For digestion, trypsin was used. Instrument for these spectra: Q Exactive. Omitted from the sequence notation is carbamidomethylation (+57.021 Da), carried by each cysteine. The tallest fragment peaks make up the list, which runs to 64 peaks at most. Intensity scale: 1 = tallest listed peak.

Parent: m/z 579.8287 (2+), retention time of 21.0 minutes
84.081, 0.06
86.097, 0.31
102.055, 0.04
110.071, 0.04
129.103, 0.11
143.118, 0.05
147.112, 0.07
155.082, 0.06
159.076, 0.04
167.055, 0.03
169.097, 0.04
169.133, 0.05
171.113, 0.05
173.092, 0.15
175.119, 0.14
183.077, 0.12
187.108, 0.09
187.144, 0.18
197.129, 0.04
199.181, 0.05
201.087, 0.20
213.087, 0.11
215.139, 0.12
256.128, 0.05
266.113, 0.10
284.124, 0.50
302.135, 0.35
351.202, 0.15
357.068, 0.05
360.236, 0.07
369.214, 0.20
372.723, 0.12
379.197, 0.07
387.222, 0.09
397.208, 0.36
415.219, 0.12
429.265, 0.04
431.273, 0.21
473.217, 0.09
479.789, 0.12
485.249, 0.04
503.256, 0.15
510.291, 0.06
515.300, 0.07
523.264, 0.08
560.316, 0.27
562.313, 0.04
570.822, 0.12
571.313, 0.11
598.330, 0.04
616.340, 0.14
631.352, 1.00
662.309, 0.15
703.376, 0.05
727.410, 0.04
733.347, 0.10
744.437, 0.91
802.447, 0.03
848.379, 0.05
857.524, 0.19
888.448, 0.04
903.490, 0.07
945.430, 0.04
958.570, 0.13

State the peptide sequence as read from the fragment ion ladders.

The precursor ion at m/z 579.8287 carries charge 2+, so its neutral mass is 1157.643 Da.

Reading the y ions from the C-terminus, with water plus a proton (19.018) as the start:
y1 147.112: +128.094 = K
y3 360.236: +213.124 = a gap that could be G + R, or N + V
y4 431.273: +71.037 = A
y5 560.316: +129.043 = E
y6 631.352: +71.036 = A
y7 744.437: +113.085 = L/I
y8 857.524: +113.087 = L/I
y9 958.570: +101.046 = T
From the end of the y ladder to the whole peptide (MH+): 200.08 = a gap that could be A + E

Series: b; read from: N-terminus; start: a proton (1.007):
b2 201.087: +200.080 = a gap that could be A + E
b3 302.135: +101.048 = T
b4 415.219: +113.084 = L/I

Sequence with mass gaps: [200.080 Da]TLLAEA[213.124 Da]K. L = Leu or Ile.

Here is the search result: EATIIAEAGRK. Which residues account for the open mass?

The gap of 200.080 is EA, calculated 200.080.
The gap of 213.124 is GR, calculated 213.123.
The peptide's calculated mass is 1157.640 Da.

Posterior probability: 99%
Ions assigned: 84.081 (immonium K-NH3); 86.097 (immonium L/I); 102.055 (a1); 129.103 (y1-H2O); 147.112 (y1); 173.092 (a2); 183.077 (b2-H2O); 187.144 (int(TI-CO)); 197.129 (int(TI-H2O)); 201.087 (b2); 215.139 (int(TI)); 284.124 (b3-H2O); 302.135 (b3); 360.236 (y3); 372.723 (y7^2); 387.222 (a4); 397.208 (b4-H2O); 415.219 (b4); 429.265 (y8^2); 431.273 (y4); 479.789 (y9^2); 510.291 (b5-H2O); 560.316 (y5); 570.822 (p-H2O^2); 571.313 (p-NH3^2); 631.352 (y6); 727.410 (y7-NH3); 744.437 (y7); 857.524 (y8); 958.570 (y9)
Another precursor seems to contribute: DVPDAPSTSDR (2+, m/z 580.26): 175.119 (y1); 662.309 (y6); 733.347 (y7); 848.379 (y8); 945.430 (y9)